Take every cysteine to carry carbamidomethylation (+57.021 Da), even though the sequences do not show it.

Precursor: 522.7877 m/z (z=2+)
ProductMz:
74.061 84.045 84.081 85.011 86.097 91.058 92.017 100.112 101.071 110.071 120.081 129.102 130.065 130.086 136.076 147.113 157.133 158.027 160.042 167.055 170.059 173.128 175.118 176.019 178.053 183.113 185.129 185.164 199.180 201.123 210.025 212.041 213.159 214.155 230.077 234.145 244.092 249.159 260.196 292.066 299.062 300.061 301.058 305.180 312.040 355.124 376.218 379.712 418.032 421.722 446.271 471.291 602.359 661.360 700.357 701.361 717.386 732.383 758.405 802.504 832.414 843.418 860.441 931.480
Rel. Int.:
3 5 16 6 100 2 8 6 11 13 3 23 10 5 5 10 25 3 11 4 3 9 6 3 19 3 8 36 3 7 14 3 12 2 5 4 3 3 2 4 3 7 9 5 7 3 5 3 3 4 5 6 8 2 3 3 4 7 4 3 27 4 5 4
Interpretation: ALQDQLAASK
Certainty: 0.99
Error: -0.3 ppm
Matched intensity: 44%
Cleavages seen: 6 of 9
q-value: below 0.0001
Protein: Kinesin-like protein KIN-14M (KIN14M, P46864)
Protein positions: 240-249
Observed mass: 1043.561 Da
Peaks accounted for: 147.11 (y1 +K), 234.15 (y2 +S), 305.18 (y3 +A), 376.22 (y4 +A), 732.38 (y7 +DQL), 860.44 (y8 +Q), 185.13 (b2 +AL), 129.10 (y1-H2O), 130.09 (y1-NH3), 471.29 (y5-H2O), 843.42 (y8-NH3), 421.72 (y8-H2O 2+), 157.13 (a2), 84.05 (immonium Q-NH3), 84.08 (immonium K-NH3), 86.10 (immonium L/I), 101.07 (immonium Q)

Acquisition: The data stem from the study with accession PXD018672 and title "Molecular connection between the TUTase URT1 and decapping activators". Sample origin: Arabidopsis thaliana. The protease used was trypsin.